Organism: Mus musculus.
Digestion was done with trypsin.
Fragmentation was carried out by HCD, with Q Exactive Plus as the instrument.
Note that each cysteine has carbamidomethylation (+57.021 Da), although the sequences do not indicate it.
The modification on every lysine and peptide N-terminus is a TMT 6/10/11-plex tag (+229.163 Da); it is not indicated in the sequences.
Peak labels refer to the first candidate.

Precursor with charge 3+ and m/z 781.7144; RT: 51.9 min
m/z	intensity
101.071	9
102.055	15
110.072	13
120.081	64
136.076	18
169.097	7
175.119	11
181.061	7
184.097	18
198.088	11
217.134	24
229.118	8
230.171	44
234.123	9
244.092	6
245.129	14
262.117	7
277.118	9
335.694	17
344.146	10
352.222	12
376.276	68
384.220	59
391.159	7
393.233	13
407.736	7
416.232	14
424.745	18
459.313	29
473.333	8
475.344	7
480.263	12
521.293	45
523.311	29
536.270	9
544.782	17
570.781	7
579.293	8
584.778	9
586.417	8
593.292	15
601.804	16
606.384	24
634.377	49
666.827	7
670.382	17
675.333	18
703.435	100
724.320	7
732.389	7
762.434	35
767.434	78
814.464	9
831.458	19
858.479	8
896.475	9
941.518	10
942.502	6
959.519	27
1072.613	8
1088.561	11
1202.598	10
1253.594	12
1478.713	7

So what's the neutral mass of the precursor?
The expression (m/z − 1.00728) × 3 evaluates to 2342.121 Da.

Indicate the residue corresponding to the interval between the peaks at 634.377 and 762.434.
Gap: 128.057 | Match: glutamine (Q) | Residue mass: 128.059

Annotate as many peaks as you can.
376.276 -> y1 +K, 523.311 -> y2 +M(ox), 670.382 -> y3 +F, 335.694 -> y3++, 767.434 -> y4 +P, 384.220 -> y4++, 896.475 -> y5 +E, 579.293 -> y7++ +NF, 393.233 -> b1 +Y, 521.293 -> b2 +Q, 634.377 -> b3 +L, 762.434 -> b4 +Q, 459.313 -> y2-CH4SO, 703.435 -> y4-CH4SO, 352.222 -> y4-CH4SO++, 570.781 -> y7-NH3++, 831.458 -> b5-H3PO4, 959.519 -> b6-H3PO4, 1088.561 -> b7-H3PO4, 1202.598 -> b8-H3PO4, 1478.713 -> b10-H3PO4, 606.384 -> a3, 217.134 -> int(PF-CO), 234.123 -> int(NF-CO), 244.092 -> int(EN), 245.129 -> int(PF), 262.117 -> int(NF), 277.118 -> int(FE), 391.159 -> int(ENF), 101.071 -> immonium Q, 102.055 -> immonium E, 120.081 -> immonium F, 136.076 -> immonium Y, 230.171 -> tag ion

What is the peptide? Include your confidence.
1. YQLQS(ph)QENFEPFM(ox)K [good, 90%]